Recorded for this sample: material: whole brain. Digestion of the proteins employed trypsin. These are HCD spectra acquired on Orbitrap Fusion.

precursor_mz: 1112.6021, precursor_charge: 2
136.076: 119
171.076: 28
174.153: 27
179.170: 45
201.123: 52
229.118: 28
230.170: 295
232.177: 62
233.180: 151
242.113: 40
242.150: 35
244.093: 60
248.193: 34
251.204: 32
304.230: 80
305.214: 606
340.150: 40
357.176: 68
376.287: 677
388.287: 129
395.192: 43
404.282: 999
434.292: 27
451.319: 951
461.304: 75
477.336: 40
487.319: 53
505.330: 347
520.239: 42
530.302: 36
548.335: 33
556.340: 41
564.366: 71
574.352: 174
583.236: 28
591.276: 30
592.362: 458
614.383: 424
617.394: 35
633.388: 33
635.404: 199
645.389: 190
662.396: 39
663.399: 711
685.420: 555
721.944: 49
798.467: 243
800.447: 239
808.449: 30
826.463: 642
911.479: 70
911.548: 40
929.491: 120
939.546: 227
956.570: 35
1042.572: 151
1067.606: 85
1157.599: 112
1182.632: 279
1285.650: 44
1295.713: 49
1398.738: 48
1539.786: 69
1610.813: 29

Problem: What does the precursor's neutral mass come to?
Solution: 2223.190 Da, obtained as 2 × (m/z − 1.00728).

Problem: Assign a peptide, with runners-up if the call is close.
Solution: [+304.2071]-VTSAYLQDIEDAYK[+304.2071]
Estimated confidence: 99%

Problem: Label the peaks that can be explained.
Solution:
136.076  immonium Y
201.123  internal DI-CO
229.118  internal DI
242.150  internal LQ
244.093  internal QD
305.214  intact tag
357.176  internal LQD
376.287  a1
404.282  b1
434.292  y1-NH3
451.319  y1
477.336  a2
487.319  b2-H2O
505.330  b2
520.239  internal YLQD
564.366  a3
574.352  b3-H2O
592.362  b3
614.383  y2
635.404  a4
645.389  b4-H2O
663.399  b4
685.420  y3
798.467  a5
800.447  y4
808.449  b5-H2O
826.463  b5
911.479  y5-H2O
911.548  a6
929.491  y5
939.546  b6
1042.572  y6
1067.606  b7
1157.599  y7
1182.632  b8
1285.650  y8
1295.713  b9
1398.738  y9
1539.786  b11
1610.813  b12

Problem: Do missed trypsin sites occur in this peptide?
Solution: Zero.

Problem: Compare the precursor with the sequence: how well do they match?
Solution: A theoretical m/z of 1112.6033 puts the error at -1.1 ppm.